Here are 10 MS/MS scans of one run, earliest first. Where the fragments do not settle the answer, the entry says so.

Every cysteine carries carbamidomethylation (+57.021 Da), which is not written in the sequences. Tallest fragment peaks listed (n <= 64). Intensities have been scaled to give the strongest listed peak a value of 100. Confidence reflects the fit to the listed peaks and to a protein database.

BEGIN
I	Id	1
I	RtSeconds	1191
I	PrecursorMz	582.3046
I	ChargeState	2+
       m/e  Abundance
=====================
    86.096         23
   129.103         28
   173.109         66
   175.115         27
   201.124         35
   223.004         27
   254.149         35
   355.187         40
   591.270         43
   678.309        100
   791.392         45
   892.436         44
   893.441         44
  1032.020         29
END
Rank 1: ATVTISSNTNR
Reliability: fairly confident
PTMs: none
Identified fragments: 86.096 immonium L/I, 201.124 internal TV, 254.149 b3-18, 678.309 y6, 791.392 y7, 892.436 y8, 893.441 y8 isotope

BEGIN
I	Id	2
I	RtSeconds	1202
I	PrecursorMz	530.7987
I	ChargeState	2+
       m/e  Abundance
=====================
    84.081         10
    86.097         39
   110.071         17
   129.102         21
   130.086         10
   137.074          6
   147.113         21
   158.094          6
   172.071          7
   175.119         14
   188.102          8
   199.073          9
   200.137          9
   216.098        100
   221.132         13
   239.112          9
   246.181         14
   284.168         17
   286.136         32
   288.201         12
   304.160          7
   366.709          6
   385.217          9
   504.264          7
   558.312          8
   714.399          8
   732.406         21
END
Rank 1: TNLPLHTHK
Reliability: confident
PTMs: none
Identified fragments: 84.081 immonium K-17, 86.097 immonium L/I, 110.071 immonium H, 129.102 y1-18, 130.086 y1-17, 147.113 y1, 188.102 a2, 199.073 b2-17, 216.098 b2, 239.112 internal HT, 284.168 y2, 366.709 y6^2, 385.217 y3, 504.264 y4-18, 714.399 y6-18, 732.406 y6

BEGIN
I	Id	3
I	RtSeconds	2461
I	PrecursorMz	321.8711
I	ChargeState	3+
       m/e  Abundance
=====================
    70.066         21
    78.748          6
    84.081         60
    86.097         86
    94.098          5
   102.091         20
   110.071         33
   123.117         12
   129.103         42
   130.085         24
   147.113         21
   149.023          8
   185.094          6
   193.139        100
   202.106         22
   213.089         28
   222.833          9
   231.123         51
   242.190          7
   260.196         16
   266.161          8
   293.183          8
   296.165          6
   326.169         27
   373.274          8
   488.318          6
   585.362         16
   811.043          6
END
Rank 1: LKHPDILK
Reliability: confident
PTMs: none
Identified fragments: 70.066 immonium P, 84.081 immonium K-17, 86.097 immonium L/I, 110.071 immonium H, 129.103 y1-18, 130.085 y1-17, 147.113 y1, 260.196 y2, 293.183 y5^2, 296.165 b5^2, 326.169 internal PDI, 585.362 y5

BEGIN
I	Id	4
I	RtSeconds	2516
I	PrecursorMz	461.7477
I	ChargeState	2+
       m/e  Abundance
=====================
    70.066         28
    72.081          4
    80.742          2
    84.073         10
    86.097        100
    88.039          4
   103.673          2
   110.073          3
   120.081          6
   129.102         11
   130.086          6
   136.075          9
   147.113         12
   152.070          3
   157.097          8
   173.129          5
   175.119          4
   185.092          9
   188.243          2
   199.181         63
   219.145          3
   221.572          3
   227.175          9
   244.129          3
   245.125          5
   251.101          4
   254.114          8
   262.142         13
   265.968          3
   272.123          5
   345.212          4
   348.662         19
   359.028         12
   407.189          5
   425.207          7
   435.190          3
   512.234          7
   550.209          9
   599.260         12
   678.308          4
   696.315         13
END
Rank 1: IIPSSYDK
Reliability: confident
PTMs: none
Identified fragments: 70.066 immonium P, 86.097 immonium L/I, 88.039 immonium D, 129.102 y1-18, 130.086 y1-17, 136.075 immonium Y, 147.113 y1, 157.097 internal PS-28, 185.092 internal PS, 199.181 a2, 227.175 b2, 244.129 y2-18, 251.101 internal SY, 254.114 internal PSS-18, 262.142 y2, 272.123 internal PSS, 348.662 y6^2, 407.189 y3-18, 425.207 y3, 435.190 internal PSSY, 512.234 y4, 550.209 internal PSSYD, 599.260 y5, 678.308 y6-18, 696.315 y6

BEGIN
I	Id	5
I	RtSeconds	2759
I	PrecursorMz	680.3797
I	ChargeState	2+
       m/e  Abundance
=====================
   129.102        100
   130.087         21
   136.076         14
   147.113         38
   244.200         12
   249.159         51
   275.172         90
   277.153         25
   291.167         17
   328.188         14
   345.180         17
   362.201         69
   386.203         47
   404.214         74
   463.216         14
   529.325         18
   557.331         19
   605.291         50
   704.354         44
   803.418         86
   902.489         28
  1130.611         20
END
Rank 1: KTDLVVVGADAGSK
Reliability: confident
PTMs: none
Identified fragments: 129.102 y1-18, 130.087 y1-17, 147.113 y1, 291.167 y3, 328.188 internal DLV, 345.180 b3, 362.201 y4, 557.331 b5, 605.291 y7, 704.354 y8, 803.418 y9, 902.489 y10, 1130.611 y12

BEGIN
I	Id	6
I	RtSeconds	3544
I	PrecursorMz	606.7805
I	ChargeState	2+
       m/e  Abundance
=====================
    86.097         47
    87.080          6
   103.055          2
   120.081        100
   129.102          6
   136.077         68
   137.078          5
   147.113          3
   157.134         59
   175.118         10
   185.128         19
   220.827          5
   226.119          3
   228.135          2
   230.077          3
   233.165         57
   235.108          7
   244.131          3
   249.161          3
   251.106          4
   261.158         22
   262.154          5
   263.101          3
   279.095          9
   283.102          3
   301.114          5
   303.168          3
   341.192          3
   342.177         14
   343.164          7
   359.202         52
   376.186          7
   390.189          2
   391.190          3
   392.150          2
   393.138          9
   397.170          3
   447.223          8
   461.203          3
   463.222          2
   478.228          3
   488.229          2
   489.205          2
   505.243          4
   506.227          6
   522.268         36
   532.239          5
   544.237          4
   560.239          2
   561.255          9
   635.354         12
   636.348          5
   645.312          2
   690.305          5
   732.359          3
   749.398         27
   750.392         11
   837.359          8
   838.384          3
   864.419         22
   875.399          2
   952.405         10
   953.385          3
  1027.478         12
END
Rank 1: FLDFENGENK
Reliability: confident
PTMs: none
Identified fragments: 86.097 immonium L/I, 120.081 immonium F, 129.102 y1-18, 147.113 y1, 233.165 a2, 244.131 y2-17, 261.158 b2, 283.102 internal ENG-18, 301.114 internal ENG, 376.186 b3, 447.223 y4, 505.243 b4-18, 544.237 y5-17, 561.255 y5, 690.305 y6, 837.359 y7, 952.405 b8
Probable second peptide in the scan: ALYDNLYPSR, 2+, precursor 606.31. Ions: 175.118 y1, 185.128 b2, 359.202 y3, 522.268 y4, 635.354 y5, 749.398 y6, 864.419 y7, 1027.478 y8

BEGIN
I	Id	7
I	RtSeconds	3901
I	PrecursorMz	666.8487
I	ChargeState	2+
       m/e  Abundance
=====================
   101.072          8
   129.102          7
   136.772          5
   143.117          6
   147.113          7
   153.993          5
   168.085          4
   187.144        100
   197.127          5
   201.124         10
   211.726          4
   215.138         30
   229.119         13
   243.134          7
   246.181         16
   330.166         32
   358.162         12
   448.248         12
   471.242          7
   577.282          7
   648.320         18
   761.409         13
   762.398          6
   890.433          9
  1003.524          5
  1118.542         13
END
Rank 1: TLDLEIAESDVK
Reliability: confident
PTMs: none
Identified fragments: 129.102 y1-18, 147.113 y1, 187.144 a2, 197.127 b2-18, 201.124 internal LD-28, 215.138 b2, 229.119 internal LD, 243.134 internal LE, 246.181 y2, 330.166 b3, 358.162 internal DLE, 448.248 y4, 471.242 internal LDLE, 577.282 y5, 648.320 y6, 761.409 y7, 890.433 y8, 1003.524 y9, 1118.542 y10

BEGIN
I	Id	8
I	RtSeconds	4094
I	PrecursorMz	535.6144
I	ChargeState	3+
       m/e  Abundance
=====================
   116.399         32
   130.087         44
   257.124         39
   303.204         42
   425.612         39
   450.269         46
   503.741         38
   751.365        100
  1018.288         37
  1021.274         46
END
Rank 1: AQQQLTAIGDEFGVK
Reliability: tentative
Identified fragments: 130.087 y1-17, 257.124 internal QQ, 303.204 y3, 450.269 y4, 751.365 y7

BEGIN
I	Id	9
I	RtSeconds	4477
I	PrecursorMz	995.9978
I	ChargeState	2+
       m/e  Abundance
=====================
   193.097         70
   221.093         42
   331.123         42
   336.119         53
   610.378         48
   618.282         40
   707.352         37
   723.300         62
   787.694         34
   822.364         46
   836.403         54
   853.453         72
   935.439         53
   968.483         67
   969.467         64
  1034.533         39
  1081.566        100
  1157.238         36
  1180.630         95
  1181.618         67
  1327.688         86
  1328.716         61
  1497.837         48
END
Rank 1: GYDSAGIFVLDGADNHLVK
Reliability: fairly confident
PTMs: none
Identified fragments: 193.097 a2, 221.093 b2, 331.123 internal DSAG, 336.119 b3, 610.378 y5, 853.453 y8, 968.483 y9, 1081.566 y10, 1180.630 y11, 1327.688 y12

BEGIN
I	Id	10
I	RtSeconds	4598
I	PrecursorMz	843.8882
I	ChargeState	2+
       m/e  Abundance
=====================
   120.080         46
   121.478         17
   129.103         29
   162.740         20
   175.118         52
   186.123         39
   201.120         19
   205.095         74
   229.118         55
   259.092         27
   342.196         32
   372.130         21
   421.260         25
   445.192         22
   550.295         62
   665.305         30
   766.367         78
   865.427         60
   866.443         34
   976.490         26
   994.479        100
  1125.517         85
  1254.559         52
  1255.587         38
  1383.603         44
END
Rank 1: FGVEEMEVTDEVFR
Reliability: confident
PTMs: none
Identified fragments: 120.080 immonium F, 175.118 y1, 205.095 b2, 229.118 internal VE, 259.092 internal EE, 445.192 internal EVTD, 550.295 y4, 766.367 y6, 994.479 y8, 1125.517 y9, 1254.559 y10, 1383.603 y11

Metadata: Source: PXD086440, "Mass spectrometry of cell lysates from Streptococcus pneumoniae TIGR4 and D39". Species in the dataset: Streptococcus pneumoniae TIGR4 and Streptococcus pneumoniae D39. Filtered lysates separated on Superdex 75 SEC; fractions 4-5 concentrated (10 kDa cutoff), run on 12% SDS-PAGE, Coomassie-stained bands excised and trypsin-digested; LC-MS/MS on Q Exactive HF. The sample: strain: D39; genotype: wild type; material: cell lysate; extract: size-exclusion fractions 4-5, >10 kDa, SDS-PAGE band. Digest: trypsin. The mass spectrometer used for acquisition was Q Exactive HF.